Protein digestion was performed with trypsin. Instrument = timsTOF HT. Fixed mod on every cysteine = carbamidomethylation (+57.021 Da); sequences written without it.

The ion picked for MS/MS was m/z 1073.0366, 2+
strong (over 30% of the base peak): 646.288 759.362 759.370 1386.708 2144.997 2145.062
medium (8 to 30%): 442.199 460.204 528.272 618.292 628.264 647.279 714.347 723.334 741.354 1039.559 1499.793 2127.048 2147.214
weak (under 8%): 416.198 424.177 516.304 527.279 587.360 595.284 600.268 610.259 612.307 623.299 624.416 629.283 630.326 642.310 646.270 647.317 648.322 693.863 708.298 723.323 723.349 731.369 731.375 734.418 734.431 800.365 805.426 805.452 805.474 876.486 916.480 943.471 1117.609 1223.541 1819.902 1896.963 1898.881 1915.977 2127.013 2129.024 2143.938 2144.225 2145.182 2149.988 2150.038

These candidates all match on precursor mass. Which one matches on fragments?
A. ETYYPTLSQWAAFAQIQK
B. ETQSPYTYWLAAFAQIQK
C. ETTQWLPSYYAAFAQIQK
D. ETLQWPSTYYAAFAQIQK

C.

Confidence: almost certain
Fragment matches:
442.199  b4-H2O
460.204  b4
516.304  y4
587.360  y5
618.292  a5
628.264  b5-H2O
646.288  b5
693.863  y12++
731.375  a6
734.418  y6
741.354  b6-H2O
759.370  b6
805.452  y7
876.486  y8
1039.559  y9
1386.708  y12
1499.793  y13
1896.963  y16-H2O
2145.062  parent